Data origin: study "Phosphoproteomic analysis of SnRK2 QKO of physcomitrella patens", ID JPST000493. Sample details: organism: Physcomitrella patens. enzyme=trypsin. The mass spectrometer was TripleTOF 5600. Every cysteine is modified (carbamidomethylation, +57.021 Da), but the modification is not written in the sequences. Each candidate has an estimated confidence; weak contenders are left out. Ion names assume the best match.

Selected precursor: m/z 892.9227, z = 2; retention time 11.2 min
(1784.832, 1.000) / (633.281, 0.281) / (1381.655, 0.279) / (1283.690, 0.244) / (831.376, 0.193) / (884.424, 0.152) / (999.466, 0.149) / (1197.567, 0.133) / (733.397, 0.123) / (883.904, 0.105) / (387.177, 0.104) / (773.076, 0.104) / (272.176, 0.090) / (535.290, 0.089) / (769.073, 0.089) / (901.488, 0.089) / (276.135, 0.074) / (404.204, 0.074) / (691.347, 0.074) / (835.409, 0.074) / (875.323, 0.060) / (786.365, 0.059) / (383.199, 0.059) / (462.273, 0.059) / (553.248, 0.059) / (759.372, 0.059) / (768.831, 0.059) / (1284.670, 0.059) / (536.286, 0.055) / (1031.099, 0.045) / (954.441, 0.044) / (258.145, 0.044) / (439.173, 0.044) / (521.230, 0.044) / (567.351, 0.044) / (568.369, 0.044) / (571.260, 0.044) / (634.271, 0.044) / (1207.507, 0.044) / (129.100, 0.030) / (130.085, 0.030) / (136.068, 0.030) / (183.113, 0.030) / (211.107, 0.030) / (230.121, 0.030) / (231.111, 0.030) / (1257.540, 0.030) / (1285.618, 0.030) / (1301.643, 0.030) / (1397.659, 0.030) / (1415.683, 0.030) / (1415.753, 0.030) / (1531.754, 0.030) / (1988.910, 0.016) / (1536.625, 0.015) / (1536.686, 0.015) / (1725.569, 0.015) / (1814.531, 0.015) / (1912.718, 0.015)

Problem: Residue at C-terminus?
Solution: R, arginine.

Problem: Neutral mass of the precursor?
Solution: 1783.831 Da; that is (m/z − 1.00728) times 2.

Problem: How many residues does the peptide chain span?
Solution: It has 16 residues.

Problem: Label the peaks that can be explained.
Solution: y2 (272.18); b2 (276.14); y3 (439.17); b5-NH3 (571.26); y5 (633.28); y7-H3PO4 (733.40); y7 (831.38); p-NH3 2+ (884.42); y9-H3PO4 (901.49); y9 (999.47); y11 (1197.57); y13-H3PO4 (1283.69); y13 (1381.66); b14-H3PO4 (1415.68); p (1784.83)

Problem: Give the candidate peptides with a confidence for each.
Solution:
  QFQPSPTPAPTPPS(ph)PR (prob. 99%)

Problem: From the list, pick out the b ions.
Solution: b2.

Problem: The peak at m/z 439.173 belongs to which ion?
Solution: That peak, m/z 439.173, is y3: the last 3 residues (SPR), charge 1+.

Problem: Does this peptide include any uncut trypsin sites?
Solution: No, none.

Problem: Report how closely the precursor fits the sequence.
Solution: Error +0.8 ppm vs. calculated m/z 892.9220.